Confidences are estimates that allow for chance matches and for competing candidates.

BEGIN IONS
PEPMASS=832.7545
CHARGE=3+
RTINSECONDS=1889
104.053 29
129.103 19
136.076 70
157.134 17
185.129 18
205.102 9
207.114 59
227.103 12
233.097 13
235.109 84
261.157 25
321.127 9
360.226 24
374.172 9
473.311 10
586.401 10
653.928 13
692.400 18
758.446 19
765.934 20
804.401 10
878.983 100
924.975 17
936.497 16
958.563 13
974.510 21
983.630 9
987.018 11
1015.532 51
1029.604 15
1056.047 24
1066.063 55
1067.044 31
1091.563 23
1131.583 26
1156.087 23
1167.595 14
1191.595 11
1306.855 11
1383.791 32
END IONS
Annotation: 261.157 = y3+ +GGK | 360.226 = y4+ +V | 473.311 = y5+ +I | 586.401 = y6+ +I | 758.446 = y8+ +GD | 958.563 = y10+ +TV | 1029.604 = y11+ +A | 1383.791 = y14+ +PEK | 692.400 = y14++ | 765.934 = y15++ +F | 878.983 = y17++ +PE | 936.497 = y18++ +D | 987.018 = y19++ +T | 1015.532 = y20++ +G | 1066.063 = y21++ +T | 1131.583 = y22++ +M | 235.109 = b2+ +YA | 129.103 = y1-H2O+ | 207.114 = a2+ | 205.102 = int MT-CO | 227.103 = int PE | 233.097 = int MT | 374.172 = int PEF | 104.053 = M immonium | 136.076 = Y immonium
Match: YAMTGTDPEFPEKATVGDIIVGGK (prob. 99%)
PTMs: none
Formula: C111H174N26O37S
Share of listed intensity explained: 75%
Cleavages seen: 15 of 23
Order taken from the database: Y1-A2, P8-E9, P11-K13, T15-V16, G17-D18, G22-K24

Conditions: Species in the dataset: Nitratidesulfovibrio vulgaris str. Hildenborough and Methanococcus maripaludis S2. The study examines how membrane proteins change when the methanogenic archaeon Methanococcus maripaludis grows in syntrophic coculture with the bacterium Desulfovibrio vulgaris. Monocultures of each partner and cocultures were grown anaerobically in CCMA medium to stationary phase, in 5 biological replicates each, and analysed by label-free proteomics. The sample: material: whole cells; medium: CCMA medium, anaerobic, 37 °C; time: stationary phase. The digestion used trypsin. Instrument and fragmentation method: Orbitrap Exploris 480, HCD.